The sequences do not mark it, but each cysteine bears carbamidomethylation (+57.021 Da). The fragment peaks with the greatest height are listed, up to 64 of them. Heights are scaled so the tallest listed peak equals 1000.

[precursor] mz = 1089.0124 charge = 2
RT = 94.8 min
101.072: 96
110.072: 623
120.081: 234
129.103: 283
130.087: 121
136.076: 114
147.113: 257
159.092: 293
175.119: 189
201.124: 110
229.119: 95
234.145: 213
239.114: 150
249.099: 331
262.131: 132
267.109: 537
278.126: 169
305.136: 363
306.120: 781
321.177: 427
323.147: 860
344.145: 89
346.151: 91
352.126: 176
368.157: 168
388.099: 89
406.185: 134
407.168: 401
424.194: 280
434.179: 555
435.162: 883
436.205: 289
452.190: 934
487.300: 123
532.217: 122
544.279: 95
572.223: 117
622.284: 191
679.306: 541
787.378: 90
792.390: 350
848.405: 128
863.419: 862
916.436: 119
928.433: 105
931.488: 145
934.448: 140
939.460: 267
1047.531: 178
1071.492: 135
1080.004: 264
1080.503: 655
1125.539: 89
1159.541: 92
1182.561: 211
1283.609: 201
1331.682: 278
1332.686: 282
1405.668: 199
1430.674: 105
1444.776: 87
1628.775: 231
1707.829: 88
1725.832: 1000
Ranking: {"QGHEPPTFTGWFLGWDSSK": "confident, 99%"}
Modified residues: none
Elemental formula: C102H137N25O29
Protein match: Scinderin (SCIN, Q9Y6U3)
Residues whose order the peaks leave open: Q1-H3, P6-T7
Assigned peaks:
1725.83 y15
452.19 b4
435.16 b4-NH3
863.42 y15^2+
323.15 b3
306.12 b3-NH3
1080.50 prec-NH3^2+
110.07 imm H
434.18 b4-H2O
679.31 y6
267.11 internal HE
321.18 y3
305.14 b3-H2O
792.39 y7
249.10 internal HE-H2O
159.09 imm W
436.21 y4
129.10 y1-H2O
424.19 a4
939.46 y8
1080.00 prec-H2O^2+
147.11 y1
120.08 imm F
1628.78 y14
234.15 y2
1182.56 y10
1283.61 y11
622.28 y5
239.11 internal HE-CO
532.22 b5-NH3
130.09 y1-NH3
1430.67 y12
101.07 a1
544.28 internal PPTFT
1125.54 y9
1707.83 y15-H2O

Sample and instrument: The sample was obtained from Homo sapiens. Sample details: material: kidney tissue; method: LC-MS/MS, Q Exactive HF. enzyme=trypsin. MS/MS fragmentation: HCD.